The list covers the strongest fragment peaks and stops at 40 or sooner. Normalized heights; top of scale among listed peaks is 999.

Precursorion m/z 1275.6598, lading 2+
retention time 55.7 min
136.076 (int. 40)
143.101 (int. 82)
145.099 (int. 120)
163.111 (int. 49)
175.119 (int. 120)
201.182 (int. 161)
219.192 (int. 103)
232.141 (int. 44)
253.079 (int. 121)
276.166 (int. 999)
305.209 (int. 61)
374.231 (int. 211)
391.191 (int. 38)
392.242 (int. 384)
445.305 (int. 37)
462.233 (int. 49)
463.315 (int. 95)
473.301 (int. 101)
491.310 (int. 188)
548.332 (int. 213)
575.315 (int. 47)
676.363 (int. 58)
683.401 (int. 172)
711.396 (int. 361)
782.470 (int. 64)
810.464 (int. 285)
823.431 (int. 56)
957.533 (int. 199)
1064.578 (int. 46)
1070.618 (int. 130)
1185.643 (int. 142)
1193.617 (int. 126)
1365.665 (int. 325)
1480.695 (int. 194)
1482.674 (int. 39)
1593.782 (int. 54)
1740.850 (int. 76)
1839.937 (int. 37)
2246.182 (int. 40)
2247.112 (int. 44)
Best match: [iTRAQ8plex]-SVGYVFLN[Deamidated]GDEQLFTLADTR (99%)
Modifications: an iTRAQ 8-plex tag on the N-terminus and deamidation on N8 | Formula: C108[13C]7H176N27[15N]O37 | Monoisotopic mass: 2549.2956 Da | Precursor error: +3.7 ppm | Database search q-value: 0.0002 | Protein's organism: Penaeus vannamei | Order not shown by the fragments: G9-D10, Q12-L13
Explained peaks: 276.166 is y2; 392.242 is b1; 711.396 is b4; 1365.665 is y12; 810.464 is b5; 548.332 is b3; 957.533 is b6; 1480.695 is y13; 491.310 is b2; 683.401 is a4; 1185.643 is b8; 1070.618 is b7; 1193.617 is y10; 175.119 is y1; 473.301 is b2-H2O; 463.315 is a2; 1740.850 is y15; 782.470 is a5; 676.363 is y6; 823.431 is y7; 1593.782 is y14; 462.233 is y4; 575.315 is y5; 1064.578 is y9; 136.076 is immonium Y; 391.191 is y3; 1839.937 is y16

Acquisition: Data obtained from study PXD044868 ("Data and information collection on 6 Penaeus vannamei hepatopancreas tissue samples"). Origin (species): Penaeus vannamei. Recorded for this sample: material: hepatopancreas; treatment: white spot syndrome virus infection; time: 12 h post infection. The proteins had been digested by trypsin. Data acquired on Q Exactive HF.